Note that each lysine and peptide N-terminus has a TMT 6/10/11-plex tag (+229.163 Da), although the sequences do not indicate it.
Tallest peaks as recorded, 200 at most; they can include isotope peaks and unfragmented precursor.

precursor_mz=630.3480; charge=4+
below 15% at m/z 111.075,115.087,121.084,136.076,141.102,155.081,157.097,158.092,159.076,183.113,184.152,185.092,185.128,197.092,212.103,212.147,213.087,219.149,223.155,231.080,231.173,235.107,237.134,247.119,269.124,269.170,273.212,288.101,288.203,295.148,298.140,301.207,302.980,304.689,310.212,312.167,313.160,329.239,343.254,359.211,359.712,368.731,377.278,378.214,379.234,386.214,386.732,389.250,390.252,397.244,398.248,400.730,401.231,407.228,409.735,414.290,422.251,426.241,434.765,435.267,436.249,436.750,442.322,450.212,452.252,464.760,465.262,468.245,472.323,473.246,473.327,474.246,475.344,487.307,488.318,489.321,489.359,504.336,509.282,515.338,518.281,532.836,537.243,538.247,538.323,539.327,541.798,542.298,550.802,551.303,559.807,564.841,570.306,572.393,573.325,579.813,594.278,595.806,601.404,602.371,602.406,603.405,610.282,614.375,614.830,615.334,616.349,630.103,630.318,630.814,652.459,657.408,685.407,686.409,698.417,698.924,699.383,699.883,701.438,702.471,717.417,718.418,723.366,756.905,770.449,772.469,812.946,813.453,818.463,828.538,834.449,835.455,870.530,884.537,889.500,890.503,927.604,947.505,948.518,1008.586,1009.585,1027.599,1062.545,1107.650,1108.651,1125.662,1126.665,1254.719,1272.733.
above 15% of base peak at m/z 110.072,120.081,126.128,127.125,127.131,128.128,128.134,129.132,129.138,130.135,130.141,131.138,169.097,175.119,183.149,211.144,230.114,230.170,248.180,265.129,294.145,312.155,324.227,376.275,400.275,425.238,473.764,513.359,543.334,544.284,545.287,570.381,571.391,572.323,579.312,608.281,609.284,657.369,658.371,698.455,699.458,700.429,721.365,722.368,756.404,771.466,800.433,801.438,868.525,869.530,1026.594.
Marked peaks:
y1 +R 175.119
y2 +I 288.203
y4 +AL 472.323
y6 +EV 700.429
y7 +A 771.466
y8 +P 868.525
y8 2+ 434.765
y10 +GT 1026.594
y11 +V 1125.662
y12 +F 1272.733
b1 +A 301.207
b2 +V 400.275
b3 +I 513.359
b4 +G 570.381
b5 +M(ox) 717.417
b6 +T 818.463
b7 +A 889.500
y1-NH3 158.092
y10-H2O 1008.586
y11-H2O 1107.650
y12-H2O 1254.719
a1 273.212
TAG-H2O internal 212.103
TAG internal 230.114
PAE internal 298.140
PAEVA internal 468.245
Imm-F 120.081
cleaved tag 230.170
reporter 126.128
reporter 127.125
reporter 127.131
reporter 128.128
reporter 128.134
reporter 129.132
reporter 129.138
reporter 130.135
reporter 130.141
reporter 131.138
Imm-F isotope 121.084
cleaved tag isotope 231.173
y8 2+ isotope 435.267
b4 isotope 571.391
b4 2nd isotope 572.393
y6 isotope 701.438
b5 isotope 718.418
y7 isotope 772.469
y8 isotope 869.530
y8 2nd isotope 870.530
b7 isotope 890.503
y10-H2O isotope 1009.585
y10 isotope 1027.599
y11-H2O isotope 1108.651
y11 isotope 1126.665
Proposed sequence: AVIGM(ox)TAGATGAFVGTPAEVALIR
Certainty: 0.99
Elemental formula: C109[13C]4H189N28[15N]O33S
Precursor mass error: -7.9 ppm
Matched intensity: 37%
Cleavages seen: 16 of 23
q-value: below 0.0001
Taxon: Equus caballus
Neutral mass: 2517.363 Da
Residues whose order the peaks leave open: G8-A12, G15-T16, E19-V20, A21-L22

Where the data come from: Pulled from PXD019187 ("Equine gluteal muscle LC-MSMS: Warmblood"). This sample is of Equus caballus origin. Proteins were subjected to digestion with trypsin. Source instrument: Q Exactive HF.